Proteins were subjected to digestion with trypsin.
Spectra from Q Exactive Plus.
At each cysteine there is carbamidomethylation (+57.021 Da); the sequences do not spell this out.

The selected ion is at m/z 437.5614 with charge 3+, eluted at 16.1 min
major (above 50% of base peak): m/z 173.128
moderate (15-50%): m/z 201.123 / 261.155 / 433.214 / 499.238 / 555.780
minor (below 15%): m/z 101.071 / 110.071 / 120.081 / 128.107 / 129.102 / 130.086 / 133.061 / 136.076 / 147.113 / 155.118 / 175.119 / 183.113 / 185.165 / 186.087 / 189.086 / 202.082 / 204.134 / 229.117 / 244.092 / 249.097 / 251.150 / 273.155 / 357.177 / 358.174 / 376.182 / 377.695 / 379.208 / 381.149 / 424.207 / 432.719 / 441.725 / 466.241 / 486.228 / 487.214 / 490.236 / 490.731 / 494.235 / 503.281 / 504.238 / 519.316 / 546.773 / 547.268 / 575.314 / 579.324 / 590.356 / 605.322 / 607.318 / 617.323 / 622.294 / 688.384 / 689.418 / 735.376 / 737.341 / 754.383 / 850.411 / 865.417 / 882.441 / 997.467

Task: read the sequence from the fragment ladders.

The precursor appears at m/z 437.5614 with charge 3+; its neutral mass is 1309.662 Da.

Stepping through the y ions from the C-terminus, beginning from water plus a proton (19.018):
y1 147.113: +128.095 = K
y2 204.134: +57.021 = G
y3 261.155: +57.021 = G
y4 376.182: +115.027 = a mass that would fit D
y5 504.238: +128.056 = Q
y6 617.323: +113.085 = L/I
y7 754.383: +137.060 = H
y8 882.441: +128.058 = Q
y9 997.467: +115.026 = D
What is left from the last y ion to MH+: 313.20 = residues left unassigned

Reading, N- to C-terminus: <313.20>DQHLQ<115.027>GGK (unresolved stretches are given as masses). Each L may be isoleucine.

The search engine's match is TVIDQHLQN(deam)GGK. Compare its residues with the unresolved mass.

TVI weighs 313.200, for the gap of 313.20.
N(deam) weighs 115.027, for the gap of 115.027.
Its calculated mass is 1309.663 Da, and the precursor gives 1309.662.

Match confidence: very high, 99%
Fragment assignments: y1 at 147.113; y2 at 204.134; y3 at 261.155; y4 at 376.182; y5 at 504.238; y6 at 617.323; y7 at 754.383; y7++ at 377.695; y8 at 882.441; y8++ at 441.725; y9 at 997.467; y9++ at 499.238; y10++ at 555.780; b2 at 201.123; y1-H2O at 129.102; y1-NH3 at 130.086; y4-H2O at 358.174; y5-NH3 at 487.214; y8-NH3 at 865.417; y8-NH3++ at 433.214; y9-H2O++ at 490.236; y10-H2O++ at 546.773; y10-NH3++ at 547.268; b2-H2O at 183.113; a2 at 173.128; internal-ID at 229.117; internal-DQ at 244.092; internal-HL at 251.150; internal-IDQ at 357.177; internal-QHL at 379.208; internal-DQH at 381.149; internal-IDQH at 494.235; imm(Q) at 101.071; imm(H) at 110.071